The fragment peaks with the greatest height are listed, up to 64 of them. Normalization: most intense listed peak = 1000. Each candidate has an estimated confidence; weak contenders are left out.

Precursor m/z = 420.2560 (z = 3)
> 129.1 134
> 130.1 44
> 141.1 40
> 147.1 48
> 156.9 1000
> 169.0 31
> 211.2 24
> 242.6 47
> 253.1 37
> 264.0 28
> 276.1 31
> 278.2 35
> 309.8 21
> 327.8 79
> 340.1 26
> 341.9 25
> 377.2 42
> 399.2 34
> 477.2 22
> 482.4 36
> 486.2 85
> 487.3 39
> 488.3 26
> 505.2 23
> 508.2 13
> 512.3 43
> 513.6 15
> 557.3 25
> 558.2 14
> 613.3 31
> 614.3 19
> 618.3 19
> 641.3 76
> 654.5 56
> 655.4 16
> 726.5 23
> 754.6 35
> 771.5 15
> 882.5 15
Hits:
1. LREIELKVMK (high)
Calculated mass: 1257.7479 Da
Protein match: U2 snRNP-associated SURP motif-containing protein (U2surp, Q6NV83)
Protein positions: 844-853
Measured neutral mass: 1257.746 Da
Order taken from the database: L1-E3
Peak labels:
y1-18: 129.1
y1: 147.1
y2: 278.2
y5^2: 309.8
y3: 377.2
b3: 399.2
y8-18^2: 486.2
y4: 505.2
b4: 512.3
y5: 618.3
b5: 641.3
b6: 754.6
b7: 882.5

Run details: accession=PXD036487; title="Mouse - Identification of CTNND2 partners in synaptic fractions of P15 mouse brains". The sample analysed here came from Mus musculus. The study seeks binding partners of the synaptic protein CTNND2 (delta-catenin) in developing synapses. Synaptic membrane fractions from postnatal day 15 mouse brains were immunoprecipitated with an anti-CTNND2 antibody or control rabbit IgG, and the bound proteins were identified by LC-MS/MS. The digesting enzyme was trypsin. Acquired on Orbitrap Fusion with HCD. Fragment m/z values are accurate only to about 0.5.